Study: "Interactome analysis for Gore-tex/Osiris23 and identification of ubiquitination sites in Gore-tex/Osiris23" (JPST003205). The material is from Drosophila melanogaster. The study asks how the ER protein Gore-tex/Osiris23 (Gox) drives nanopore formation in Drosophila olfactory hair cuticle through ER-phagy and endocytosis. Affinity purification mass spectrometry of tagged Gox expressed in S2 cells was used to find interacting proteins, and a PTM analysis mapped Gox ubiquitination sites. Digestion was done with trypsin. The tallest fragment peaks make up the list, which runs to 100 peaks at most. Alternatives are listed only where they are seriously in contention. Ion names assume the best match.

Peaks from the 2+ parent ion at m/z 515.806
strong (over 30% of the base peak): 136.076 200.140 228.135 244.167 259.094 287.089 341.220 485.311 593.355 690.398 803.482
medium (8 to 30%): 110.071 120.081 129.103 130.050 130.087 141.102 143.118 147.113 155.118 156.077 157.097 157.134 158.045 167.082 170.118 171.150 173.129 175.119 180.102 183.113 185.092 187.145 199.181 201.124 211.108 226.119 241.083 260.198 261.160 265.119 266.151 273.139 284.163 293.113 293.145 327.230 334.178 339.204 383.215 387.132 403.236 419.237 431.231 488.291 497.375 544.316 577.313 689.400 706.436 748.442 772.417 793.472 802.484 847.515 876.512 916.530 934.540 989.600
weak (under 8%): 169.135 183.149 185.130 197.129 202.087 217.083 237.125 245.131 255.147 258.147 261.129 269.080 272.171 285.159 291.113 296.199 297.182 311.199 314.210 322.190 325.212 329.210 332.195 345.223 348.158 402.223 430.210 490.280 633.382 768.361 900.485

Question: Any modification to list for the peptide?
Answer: No, there is none to report.

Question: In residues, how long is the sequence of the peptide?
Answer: The peptide is 9 residues long.

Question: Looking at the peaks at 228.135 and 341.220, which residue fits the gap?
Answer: Gap of 113.085 observed, consistent with residue mass 113.084 for leucine or isoleucine (L/I).

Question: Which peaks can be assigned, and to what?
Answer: y1 +R at 175.119, y2 +P at 272.171, y3 +F at 419.237, y4 +A at 490.280, y5 +S at 577.313, y6 +L at 690.398, y7 +I at 803.482, b2 +NI at 228.135, b3 +I at 341.220, y2-NH3 at 255.147, b2-NH3 at 211.108, a2 at 200.140, int. ILS-H2O at 296.199, int. ILS at 314.210, immonium F at 120.081

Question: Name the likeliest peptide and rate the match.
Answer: NIILSAFPR
Estimated confidence: 99%